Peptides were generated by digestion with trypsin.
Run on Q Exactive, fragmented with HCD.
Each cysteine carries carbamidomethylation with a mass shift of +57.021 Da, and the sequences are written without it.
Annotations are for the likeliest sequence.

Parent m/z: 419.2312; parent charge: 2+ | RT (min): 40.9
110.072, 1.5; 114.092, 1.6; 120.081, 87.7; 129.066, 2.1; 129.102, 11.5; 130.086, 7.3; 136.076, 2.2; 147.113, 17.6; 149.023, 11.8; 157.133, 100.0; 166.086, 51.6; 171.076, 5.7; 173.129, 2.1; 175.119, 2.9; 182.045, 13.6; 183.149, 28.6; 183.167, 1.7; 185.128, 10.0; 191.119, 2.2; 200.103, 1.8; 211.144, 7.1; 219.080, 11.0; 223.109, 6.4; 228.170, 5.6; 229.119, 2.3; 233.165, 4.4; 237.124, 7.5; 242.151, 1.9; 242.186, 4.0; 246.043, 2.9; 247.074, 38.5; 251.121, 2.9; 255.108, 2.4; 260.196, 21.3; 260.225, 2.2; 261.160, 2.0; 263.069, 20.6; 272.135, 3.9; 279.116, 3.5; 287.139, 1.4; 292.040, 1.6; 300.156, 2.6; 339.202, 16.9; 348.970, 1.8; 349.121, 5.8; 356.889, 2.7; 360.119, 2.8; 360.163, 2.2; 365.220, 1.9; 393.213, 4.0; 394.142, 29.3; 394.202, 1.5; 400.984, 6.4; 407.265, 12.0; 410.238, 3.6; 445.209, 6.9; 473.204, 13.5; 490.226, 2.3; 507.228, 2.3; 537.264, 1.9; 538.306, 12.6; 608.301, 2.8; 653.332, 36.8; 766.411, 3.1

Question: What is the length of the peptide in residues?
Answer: Its length is 7 residues.

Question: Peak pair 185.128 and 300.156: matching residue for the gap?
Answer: The gap comes to 115.028. The residue that fits is aspartate (D), residue mass 115.027.

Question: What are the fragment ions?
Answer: 120.081 -> F immonium, 129.102 -> y1-H2O, 130.086 -> y1-NH3, 147.113 -> y1, 157.133 -> a2, 185.128 -> b2, 219.080 -> DM-CO internal, 229.119 -> ID internal, 233.165 -> FL-CO internal, 242.186 -> y2-H2O, 247.074 -> DM internal, 251.121 -> MF-CO internal, 260.196 -> y2, 261.160 -> FL internal, 279.116 -> MF internal, 300.156 -> b3, 394.142 -> DMF internal, 407.265 -> y3, 507.228 -> IDMF internal, 538.306 -> y4, 653.332 -> y5, 766.411 -> y6

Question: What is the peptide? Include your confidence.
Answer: AIDMFLK
Match confidence: confident, 99%

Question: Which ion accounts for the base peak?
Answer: m/z 157.133 is assigned as a2, that is, the first 2 residues (AI), charge 1+, minus CO.